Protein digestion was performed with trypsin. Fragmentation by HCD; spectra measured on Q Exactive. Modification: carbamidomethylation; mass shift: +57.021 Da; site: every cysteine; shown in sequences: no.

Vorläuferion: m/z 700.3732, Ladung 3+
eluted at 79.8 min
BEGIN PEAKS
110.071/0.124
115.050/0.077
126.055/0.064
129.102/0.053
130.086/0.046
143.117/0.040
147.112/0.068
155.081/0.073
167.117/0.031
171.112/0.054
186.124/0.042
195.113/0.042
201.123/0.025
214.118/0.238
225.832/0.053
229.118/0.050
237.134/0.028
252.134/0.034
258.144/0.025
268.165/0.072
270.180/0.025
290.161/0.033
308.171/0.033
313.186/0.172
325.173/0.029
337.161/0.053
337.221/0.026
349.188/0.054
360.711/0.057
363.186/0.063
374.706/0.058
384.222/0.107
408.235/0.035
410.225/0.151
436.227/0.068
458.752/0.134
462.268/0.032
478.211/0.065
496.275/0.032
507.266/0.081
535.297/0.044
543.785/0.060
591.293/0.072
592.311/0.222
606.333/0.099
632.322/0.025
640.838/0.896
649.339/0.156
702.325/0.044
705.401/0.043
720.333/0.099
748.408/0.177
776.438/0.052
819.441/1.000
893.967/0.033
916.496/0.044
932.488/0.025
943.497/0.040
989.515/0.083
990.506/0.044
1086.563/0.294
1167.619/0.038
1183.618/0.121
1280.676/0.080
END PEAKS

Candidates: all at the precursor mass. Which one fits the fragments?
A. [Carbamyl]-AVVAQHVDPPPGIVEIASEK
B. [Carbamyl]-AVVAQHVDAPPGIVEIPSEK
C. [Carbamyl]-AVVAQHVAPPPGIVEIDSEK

Choice C ([Carbamyl]-AVVAQHVAPPPGIVEIDSEK).

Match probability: 85%
Peaks accounted for: 110.071 is immonium H; 115.050 is b1; 129.102 is y1-H2O; 130.086 is y1-NH3; 143.117 is internal VA-CO; 147.112 is y1; 155.081 is internal PG; 167.117 is internal PP-CO; 171.112 is internal VA; 186.124 is a2; 195.113 is internal PP; 201.123 is internal VE-CO; 214.118 is b2; 229.118 is internal VE; 237.134 is internal HV; 252.134 is internal PPG; 258.144 is y2-H2O; 268.165 is internal VAP; 270.180 is internal VVA; 308.171 is internal HVA; 313.186 is b3; 325.173 is b6^2; 337.161 is internal AQH; 349.188 is internal PPPG; 363.186 is y3; 374.706 is b7^2; 384.222 is b4; 410.225 is b8^2; 436.227 is internal VAQH; 458.752 is b9^2; 462.268 is internal PPPGI; 478.211 is y4; 496.275 is internal PGIVE; 543.785 is y10^2; 591.293 is y5; 592.311 is y11^2; 640.838 is y12^2; 649.339 is b6; 702.325 is y6-H2O; 720.333 is y6; 748.408 is b7; 819.441 is b8; 893.967 is y17^2; 916.496 is b9; 932.488 is y8; 943.497 is y18^2; 989.515 is y9; 1086.563 is y10; 1167.619 is b12; 1183.618 is y11; 1280.676 is y12